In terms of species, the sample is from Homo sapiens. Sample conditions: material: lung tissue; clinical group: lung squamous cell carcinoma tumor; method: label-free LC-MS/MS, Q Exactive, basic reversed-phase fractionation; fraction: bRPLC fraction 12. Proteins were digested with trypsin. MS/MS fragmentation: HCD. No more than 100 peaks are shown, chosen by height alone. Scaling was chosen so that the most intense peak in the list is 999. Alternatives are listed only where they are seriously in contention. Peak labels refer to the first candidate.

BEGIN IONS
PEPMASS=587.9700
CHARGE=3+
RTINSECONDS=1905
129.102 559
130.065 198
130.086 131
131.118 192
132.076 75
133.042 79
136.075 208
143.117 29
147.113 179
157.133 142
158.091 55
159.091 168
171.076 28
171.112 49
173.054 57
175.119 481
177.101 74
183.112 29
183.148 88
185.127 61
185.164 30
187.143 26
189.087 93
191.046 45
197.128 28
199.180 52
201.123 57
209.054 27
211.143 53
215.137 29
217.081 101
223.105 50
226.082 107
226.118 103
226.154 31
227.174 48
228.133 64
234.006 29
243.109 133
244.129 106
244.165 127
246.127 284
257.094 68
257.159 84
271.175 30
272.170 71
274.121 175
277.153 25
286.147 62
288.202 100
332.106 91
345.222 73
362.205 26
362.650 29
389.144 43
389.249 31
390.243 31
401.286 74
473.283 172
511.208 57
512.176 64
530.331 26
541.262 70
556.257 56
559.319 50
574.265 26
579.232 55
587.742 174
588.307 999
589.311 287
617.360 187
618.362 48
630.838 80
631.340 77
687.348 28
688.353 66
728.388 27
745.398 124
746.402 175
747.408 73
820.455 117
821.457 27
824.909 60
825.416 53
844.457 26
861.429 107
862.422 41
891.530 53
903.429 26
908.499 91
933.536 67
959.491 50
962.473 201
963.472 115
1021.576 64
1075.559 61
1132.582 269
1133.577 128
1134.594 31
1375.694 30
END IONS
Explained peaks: 133.042 immonium C(cam), 158.091 y1-NH3, 175.119 y1, 246.127 a2, 271.175 y2-NH3, 274.121 b2, 288.202 y2, 332.106 internal-DES, 389.144 internal-C(+57.02)ID, 401.286 y3, 530.331 y4, 617.360 y5, 618.362 y5 iso1, 630.838 y11^2, 631.340 y11^2 iso1, 687.348 b6, 688.353 y12^2, 728.388 y6-H2O, 746.402 y6, 747.408 y6 iso1, 824.909 y14^2, 825.416 y14^2 iso1, 861.429 y7, 962.473 y8, 963.472 y8 iso1, 1075.559 y9, 1132.582 y10, 1133.577 y10 iso1, 1375.694 y12
Sequence: IC(+57.02)IDKGLTDESEILR - 90%
Chemical formula: C74H128N20O27S
Precursor mass error: -5.5 ppm
Share of listed intensity explained: 32%
Bonds covered: 14 of 14
Protein: Protein HID1 (HID1, Q8IV36)
Position in protein: 711-725
Protein's organism: Homo sapiens
Observed mass: 1760.888 Da